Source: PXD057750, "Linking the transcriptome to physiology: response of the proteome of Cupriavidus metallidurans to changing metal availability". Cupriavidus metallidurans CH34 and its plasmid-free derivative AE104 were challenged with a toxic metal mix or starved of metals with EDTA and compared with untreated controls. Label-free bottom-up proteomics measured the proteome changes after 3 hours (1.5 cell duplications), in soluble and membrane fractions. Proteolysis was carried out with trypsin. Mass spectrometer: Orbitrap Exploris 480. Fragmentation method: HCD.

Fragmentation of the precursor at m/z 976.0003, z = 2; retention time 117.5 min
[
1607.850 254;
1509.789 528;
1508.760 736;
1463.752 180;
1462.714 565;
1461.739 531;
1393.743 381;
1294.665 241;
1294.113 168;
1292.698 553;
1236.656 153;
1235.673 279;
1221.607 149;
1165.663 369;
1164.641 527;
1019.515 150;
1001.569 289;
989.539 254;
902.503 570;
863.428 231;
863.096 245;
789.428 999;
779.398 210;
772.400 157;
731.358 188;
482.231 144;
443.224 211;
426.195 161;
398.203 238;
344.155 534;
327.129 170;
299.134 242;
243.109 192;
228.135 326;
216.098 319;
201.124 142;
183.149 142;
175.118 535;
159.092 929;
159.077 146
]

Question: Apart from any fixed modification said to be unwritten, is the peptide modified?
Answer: None.

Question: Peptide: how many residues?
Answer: 17 amino acid residues.

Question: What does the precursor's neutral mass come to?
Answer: By the relation M = (m/z − 1.00728) × 2, M is 1949.986 Da.

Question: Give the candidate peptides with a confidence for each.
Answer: TNQVDTGAYVLPFEQLR (confidence 0.99)

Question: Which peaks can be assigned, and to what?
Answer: 159.077: int(TG) | 175.118: y1 | 216.098: b2 | 228.135: int(QV) | 243.109: int(NQ) | 327.129: b3-NH3 | 344.155: b3 | 426.195: b4-NH3 | 443.224: b4 | 772.400: y6-NH3 | 789.428: y6 | 902.503: y7 | 1001.569: y8 | 1164.641: y9 | 1235.673: y10 | 1292.698: y11 | 1393.743: y12 | 1508.760: y13 | 1607.850: y14

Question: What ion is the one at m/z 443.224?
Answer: At m/z 443.224: b4, corresponding to the first 4 residues (TNQV), charge 1+.

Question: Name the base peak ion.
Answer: m/z 789.428 corresponds to y6, i.e. the last 6 residues (PFEQLR), charge 1+.

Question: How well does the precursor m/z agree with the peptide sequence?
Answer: Using the theoretical m/z of 975.9996, one obtains an error of +0.7 ppm.

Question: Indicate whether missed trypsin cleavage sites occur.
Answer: The peptide contains none.